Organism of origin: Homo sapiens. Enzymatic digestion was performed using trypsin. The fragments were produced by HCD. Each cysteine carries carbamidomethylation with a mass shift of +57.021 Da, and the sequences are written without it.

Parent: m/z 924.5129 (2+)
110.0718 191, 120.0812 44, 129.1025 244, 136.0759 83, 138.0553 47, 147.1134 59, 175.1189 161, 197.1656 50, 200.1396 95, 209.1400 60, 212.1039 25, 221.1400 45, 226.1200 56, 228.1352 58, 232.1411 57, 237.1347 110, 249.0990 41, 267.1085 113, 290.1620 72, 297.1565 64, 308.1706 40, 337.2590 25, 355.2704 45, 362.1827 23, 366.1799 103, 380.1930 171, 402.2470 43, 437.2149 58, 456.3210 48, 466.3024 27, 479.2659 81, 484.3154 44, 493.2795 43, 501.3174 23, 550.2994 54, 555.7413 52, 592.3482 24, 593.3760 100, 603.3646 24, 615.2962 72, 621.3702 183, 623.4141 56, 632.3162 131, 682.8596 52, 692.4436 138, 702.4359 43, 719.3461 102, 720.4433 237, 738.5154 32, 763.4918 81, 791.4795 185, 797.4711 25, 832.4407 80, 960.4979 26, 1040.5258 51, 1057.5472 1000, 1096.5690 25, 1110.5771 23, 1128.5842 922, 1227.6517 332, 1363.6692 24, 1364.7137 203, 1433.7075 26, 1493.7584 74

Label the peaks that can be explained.
y(1)+ +R 175.1189; y(5)+ 632.3162; y(6)+ +S 719.3461; y(7)+ +L 832.4407; y(8)+ +Q 960.4979; y(9)+ +P 1057.5472; y(10)+ +A 1128.5842; y(11)+ +V 1227.6517; y(12)+ +H 1364.7137; y(12)++ 682.8596; y(13)+ +E 1493.7584; b(3)+ +KLL 355.2704; b(4)+ +E 484.3154; b(5)+ +H 621.3702; b(6)+ +V 720.4433; b(7)+ +A 791.4795; y(5)-NH3+ 615.2962; y(9)-NH3+ 1040.5258; y(10)-H2O+ 1110.5771; b(3)-H2O+ 337.2590; b(4)-H2O+ 466.3024; b(5)-H2O+ 603.3646; b(6)-H2O+ 702.4359; a(4)+ 456.3210; a(5)+ 593.3760; a(6)+ 692.4436; int. HV-CO 209.1400; int. PQ 226.1200; int. HV 237.1347; int. EH-H2O 249.0990; int. EH 267.1085; int. APQ 297.1565; int. HVA 308.1706; int. LEH-H2O 362.1827; int. EHV 366.1799; int. LEH 380.1930; int. EHVA 437.2149; int. LLEH 493.2795; H immonium 110.0718

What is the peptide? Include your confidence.
- KLLEHVAPQLSPSCLR 99%